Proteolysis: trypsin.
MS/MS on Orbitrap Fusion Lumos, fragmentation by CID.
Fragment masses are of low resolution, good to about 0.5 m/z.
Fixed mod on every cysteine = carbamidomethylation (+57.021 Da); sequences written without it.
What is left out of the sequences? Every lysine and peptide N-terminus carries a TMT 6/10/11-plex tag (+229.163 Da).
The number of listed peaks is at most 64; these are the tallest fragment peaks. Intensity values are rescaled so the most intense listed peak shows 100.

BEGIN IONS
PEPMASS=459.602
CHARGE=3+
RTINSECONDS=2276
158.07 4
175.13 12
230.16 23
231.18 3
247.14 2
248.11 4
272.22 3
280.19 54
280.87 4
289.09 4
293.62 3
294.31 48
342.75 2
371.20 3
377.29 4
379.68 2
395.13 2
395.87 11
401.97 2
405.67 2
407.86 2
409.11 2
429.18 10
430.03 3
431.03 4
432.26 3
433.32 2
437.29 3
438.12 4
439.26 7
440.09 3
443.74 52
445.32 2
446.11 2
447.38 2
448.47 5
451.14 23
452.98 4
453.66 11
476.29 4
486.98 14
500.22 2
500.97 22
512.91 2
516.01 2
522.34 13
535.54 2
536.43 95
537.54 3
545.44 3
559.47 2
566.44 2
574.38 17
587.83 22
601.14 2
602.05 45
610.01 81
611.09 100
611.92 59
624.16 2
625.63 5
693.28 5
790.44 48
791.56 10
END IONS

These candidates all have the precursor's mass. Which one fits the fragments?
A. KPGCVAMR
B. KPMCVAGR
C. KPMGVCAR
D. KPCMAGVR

Answer: A

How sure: almost certain, 99%
Fragment assignments:
- 175.13: y1
- 294.31: b1^2+
- 377.29: y3
- 395.87: y7^2+
- 451.14: b4^2+
- 453.66: prec-H2O^3+
- 476.29: y4
- 500.97: b5^2+
- 536.43: b6^2+
- 559.47: a1
- 602.05: b7^2+
- 693.28: y6
- 790.44: y7
- 791.56: y7 isotope